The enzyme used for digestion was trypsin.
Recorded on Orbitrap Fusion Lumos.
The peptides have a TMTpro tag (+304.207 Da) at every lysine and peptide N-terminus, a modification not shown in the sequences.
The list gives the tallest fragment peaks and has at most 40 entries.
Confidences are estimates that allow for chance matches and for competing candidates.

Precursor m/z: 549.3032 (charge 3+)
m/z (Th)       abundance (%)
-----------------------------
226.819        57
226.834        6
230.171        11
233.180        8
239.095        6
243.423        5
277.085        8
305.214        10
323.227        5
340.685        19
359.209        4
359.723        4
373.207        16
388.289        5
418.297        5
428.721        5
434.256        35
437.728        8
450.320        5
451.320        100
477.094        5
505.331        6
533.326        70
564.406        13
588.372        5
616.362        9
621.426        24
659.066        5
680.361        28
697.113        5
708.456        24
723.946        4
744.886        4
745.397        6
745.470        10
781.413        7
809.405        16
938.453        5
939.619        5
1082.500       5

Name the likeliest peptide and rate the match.
EVM[Oxidation]EESGIK
Estimated confidence: almost certain, 99%

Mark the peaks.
{"y_1": 451.320, "y_2": 564.406, "y_3": 621.426, "y_4": 708.456, "b_1": 434.256, "b_2": 533.326, "b_3": 680.361, "b_4": 809.405, "b_5": 938.453, "b_7": 1082.500, "b_3-CH4SO": 616.362, "a_2": 505.331, "a_4": 781.413, "M[Oxidation]E internal": 277.085, "tag ion": 305.214}